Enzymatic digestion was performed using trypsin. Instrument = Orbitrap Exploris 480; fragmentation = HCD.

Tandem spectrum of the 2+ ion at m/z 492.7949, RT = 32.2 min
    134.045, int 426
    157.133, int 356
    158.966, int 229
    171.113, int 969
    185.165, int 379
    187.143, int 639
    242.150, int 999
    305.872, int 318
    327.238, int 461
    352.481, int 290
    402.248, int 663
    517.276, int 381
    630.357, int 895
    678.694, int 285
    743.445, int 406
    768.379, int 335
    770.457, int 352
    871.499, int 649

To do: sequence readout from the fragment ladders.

A neutral mass of 983.575 Da follows from the precursor at m/z 492.7949 with charge 2+.

The y ladder begins at 19.018 (water plus a proton) and is read from the C-terminus:
y? 402.248: +383.230 = residues left unassigned
y? 517.276: +115.028 = D
y? 630.357: +113.081 = L/I
y? 743.445: +113.088 = L/I
y? 871.499: +128.054 = perhaps Q, or A + G (order unknown)
Step from the final y ion to the whole peptide (MH+): 113.08 = L/I

The b series is read from the N-terminus and starts from a proton (1.007):
b2 171.113: +170.106 = perhaps A + V, or G + L/I (order unknown)
b3 242.150: +71.037 = A

Given the precursor mass, the b ion at 171.113 and the y ion at 871.499 break bonds that are 57.02 apart: G

From these steps alone: LGALLD[383.230]. I and L are not distinguished.

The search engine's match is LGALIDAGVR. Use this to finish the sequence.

383.230: AGVR, 383.228 by calculation
Its calculated mass is 983.576 Da, and the precursor gives 983.575.

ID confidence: 0.99
Peak labels: 171.113: b2; 242.150: b3; 402.248: y4; 517.276: y5; 630.357: y6; 743.445: y7; 871.499: y9